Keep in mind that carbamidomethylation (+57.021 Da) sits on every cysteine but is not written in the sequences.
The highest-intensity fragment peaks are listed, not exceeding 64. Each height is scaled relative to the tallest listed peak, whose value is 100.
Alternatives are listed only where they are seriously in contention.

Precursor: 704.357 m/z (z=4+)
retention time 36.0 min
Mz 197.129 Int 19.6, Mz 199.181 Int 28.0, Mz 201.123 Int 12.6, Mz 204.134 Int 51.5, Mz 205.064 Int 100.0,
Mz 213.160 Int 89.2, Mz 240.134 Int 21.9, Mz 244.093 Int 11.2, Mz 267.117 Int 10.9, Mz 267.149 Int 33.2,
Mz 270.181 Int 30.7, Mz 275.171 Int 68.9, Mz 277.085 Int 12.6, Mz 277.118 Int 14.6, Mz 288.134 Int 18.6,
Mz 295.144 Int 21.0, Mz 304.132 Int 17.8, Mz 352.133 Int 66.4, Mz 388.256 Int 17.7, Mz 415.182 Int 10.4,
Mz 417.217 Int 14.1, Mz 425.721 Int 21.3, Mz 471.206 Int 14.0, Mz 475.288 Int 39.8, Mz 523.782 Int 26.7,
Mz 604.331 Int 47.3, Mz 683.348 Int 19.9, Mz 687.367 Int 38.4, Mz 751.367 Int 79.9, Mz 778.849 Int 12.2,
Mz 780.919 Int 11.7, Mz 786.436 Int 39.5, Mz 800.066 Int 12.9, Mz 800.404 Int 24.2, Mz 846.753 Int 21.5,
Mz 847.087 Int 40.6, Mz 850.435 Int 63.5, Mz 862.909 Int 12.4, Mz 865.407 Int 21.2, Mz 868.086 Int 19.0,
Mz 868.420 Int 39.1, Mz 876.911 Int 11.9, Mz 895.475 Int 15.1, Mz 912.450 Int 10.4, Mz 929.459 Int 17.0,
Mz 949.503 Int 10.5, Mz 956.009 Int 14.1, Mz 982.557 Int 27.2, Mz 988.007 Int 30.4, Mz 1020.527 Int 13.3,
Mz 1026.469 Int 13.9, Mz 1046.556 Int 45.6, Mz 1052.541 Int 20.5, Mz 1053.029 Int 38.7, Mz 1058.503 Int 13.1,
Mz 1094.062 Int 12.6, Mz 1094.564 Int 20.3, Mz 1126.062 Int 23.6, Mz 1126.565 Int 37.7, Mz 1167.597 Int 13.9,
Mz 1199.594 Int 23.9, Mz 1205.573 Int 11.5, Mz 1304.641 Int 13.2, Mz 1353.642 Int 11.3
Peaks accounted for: 204.13 [y2 +GK]; 275.17 [y3 +A]; 388.26 [y4 +I]; 475.29 [y5 +S]; 604.33 [y6 +E]; 751.37 [y7 +M[Oxidation]]; 850.44 [y8 +V]; 425.72 [y8^2]; 949.50 [y9 +V]; 1046.56 [y10 +P]; 523.78 [y10^2]; 1304.64 [y12 +EE]; 780.92 [y14^2 +KK]; 988.01 [y18^2]; 1126.06 [y20^2 +FE]; 1199.59 [y21^2 +F]; 800.07 [y21^3]; 868.09 [y23^3 +GM[Oxidation]]; 213.16 [b2 +LV]; 270.18 [b3 +G]; 417.22 [b4 +M[Oxidation]]; 1026.47 [b9]; 687.37 [y7-64]; 786.44 [y8-64]; 982.56 [y10-64]; 956.01 [y18-64^2]; 1094.06 [y20-64^2]; 1167.60 [y21-64^2]; 1205.57 [b21-17^2]; 197.13 [int. PV]; 201.12 [int. SI]; 205.06 [int. GM[Oxidation]]; 267.15 [int. FF-28]; 277.09 [int. M[Oxidation]E]; 277.12 [int. FE]; 295.14 [int. FF]; 304.13 [int. VGM[Oxidation]]; 352.13 [int. GM[Oxidation]F]; 415.18 [int. EGEV]; 800.40 [y21^3 isotope]; 868.42 [y23^3 isotope]; 1094.56 [y20-64^2 isotope]; 1126.57 [y20^2 isotope]
Peptide candidates: {"LVGM[Oxidation]FFEGEVEKKEEPVVM[Oxidation]ESIAGK": 0.99}
Modified residues: oxidation on M4 and oxidation on M19
Bond coverage: 17 of 24
Protein match: AAA domain-containing protein (Cthe_3191, A3DKA7)
Residues: 105-129
Organism: Acetivibrio thermocellus
Neutral mass: 2813.399 Da

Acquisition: Recorded for this sample: organism: SEM1b microbial consortium (Ruminiclostridium thermocellum, Coprothermobacter proteolyticus, Methanothermobacter thermautotrophicus and others); material: cells from culture; medium: spruce cellulose medium; time: 23 h. Enzyme used for proteolysis: trypsin. Instrument: Q Exactive (fragmentation by HCD).